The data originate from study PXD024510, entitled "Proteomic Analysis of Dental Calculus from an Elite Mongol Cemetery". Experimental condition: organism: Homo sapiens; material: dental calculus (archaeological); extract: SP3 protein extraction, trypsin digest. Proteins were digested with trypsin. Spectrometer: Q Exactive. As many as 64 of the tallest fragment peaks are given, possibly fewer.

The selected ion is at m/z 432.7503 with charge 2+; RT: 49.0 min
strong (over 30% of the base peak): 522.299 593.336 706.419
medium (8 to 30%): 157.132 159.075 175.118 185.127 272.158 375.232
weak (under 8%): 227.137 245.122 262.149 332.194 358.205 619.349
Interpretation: SALAFLSR [very strong]
Chemical formula: C39H65N11O11
Mass error: -0.5 ppm
Intensity explained: 97%
Matched peaks: 175.118 y(1); 262.149 y(2); 375.232 y(3); 522.299 y(4); 593.336 y(5); 706.419 y(6); 159.075 b(2); 272.158 b(3); 245.122 y(2)-NH3; 358.205 y(3)-NH3; 157.132 int. AL-CO; 185.127 int. AL; 332.194 int. LAF